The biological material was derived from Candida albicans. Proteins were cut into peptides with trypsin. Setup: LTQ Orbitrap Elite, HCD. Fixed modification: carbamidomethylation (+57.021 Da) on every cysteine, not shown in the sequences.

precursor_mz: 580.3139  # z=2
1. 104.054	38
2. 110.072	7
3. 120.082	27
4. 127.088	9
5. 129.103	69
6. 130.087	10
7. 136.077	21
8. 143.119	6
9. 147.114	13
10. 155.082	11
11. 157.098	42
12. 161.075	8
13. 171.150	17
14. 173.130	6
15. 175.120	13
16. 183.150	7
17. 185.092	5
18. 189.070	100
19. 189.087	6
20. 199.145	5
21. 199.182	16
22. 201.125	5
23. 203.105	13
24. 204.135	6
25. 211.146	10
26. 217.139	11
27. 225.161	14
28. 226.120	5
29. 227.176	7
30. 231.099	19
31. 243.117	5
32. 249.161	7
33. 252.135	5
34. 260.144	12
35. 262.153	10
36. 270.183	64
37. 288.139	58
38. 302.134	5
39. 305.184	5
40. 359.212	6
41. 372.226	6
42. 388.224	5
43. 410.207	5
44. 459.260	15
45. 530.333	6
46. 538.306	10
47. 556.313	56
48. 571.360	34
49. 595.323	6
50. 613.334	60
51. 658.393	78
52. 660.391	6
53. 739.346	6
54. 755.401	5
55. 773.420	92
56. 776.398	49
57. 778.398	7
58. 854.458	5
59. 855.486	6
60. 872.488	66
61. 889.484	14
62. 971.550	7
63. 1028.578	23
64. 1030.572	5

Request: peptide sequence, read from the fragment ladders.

The neutral mass is 1158.613 Da for the 2+ precursor at m/z 580.3139.

y series read C-terminus first; origin at water plus a proton (19.018):
y1 175.120: +156.102 = R
y2 262.153: +87.033 = S
y ion 571.360: +309.207 = a gap, not read here
y ion 658.393: +87.033 = S
y ion 773.420: +115.027 = D
y ion 872.488: +99.068 = V
y ion 971.550: +99.062 = V
y ion 1028.578: +57.028 = G
What remains between the final y ion and the whole peptide (MH+)? 131.04 = M

For the b series, read from the N-terminus and start from a proton (1.007):
b2 189.070: +188.063 = perhaps G + M, or S + T (order unknown)
b3 288.139: +99.069 = V

These singly charged ions give only part of the sequence: MGVVDS[gap 309.207]SR.

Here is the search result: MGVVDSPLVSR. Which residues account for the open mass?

PLV accounts for the 309.207 gap (calc. 309.205).
The peptide's calculated mass is 1158.607 Da.

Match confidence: 99%
Matched peaks: {"104.054": "immonium M", "129.103": "GV-CO internal", "157.098": "GV internal", "161.075": "a2", "171.150": "VV-CO internal", "175.120": "y1", "183.150": "PL-CO internal", "185.092": "SP internal", "189.070": "b2", "199.145": "VV internal", "211.146": "PL internal", "260.144": "a3", "262.153": "y2", "288.139": "b3", "302.134": "VDS internal", "571.360": "y5", "658.393": "y6", "773.420": "y7", "872.488": "y8", "971.550": "y9", "1028.578": "y10"}